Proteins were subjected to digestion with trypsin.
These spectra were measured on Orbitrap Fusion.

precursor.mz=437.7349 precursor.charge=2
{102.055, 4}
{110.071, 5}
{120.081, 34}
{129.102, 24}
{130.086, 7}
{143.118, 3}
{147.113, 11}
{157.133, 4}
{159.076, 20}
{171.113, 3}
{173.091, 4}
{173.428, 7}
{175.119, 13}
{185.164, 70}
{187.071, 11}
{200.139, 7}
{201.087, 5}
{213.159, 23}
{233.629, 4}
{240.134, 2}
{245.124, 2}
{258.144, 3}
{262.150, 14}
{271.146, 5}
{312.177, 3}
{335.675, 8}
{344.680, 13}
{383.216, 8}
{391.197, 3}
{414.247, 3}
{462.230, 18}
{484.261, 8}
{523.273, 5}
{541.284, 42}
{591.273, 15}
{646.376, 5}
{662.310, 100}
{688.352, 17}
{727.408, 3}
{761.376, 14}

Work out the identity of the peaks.
662.310 [y6]; 185.164 [a2]; 213.159 [b2]; 462.230 [y4]; 591.273 [y5]; 761.376 [y7]; 262.150 [y2]; 175.119 [y1]; 201.087 [int. AE]; 173.091 [int. AE-CO]; 102.055 [immonium E]; 171.113 [int. VA]; 391.197 [y3]; 143.118 [int. VA-CO]; 245.124 [y2-NH3]

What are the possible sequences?
IVAEAESR [confident]

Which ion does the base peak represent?
The signal at m/z 662.310 is annotated y6: the last 6 residues (AEAESR), charge 1+.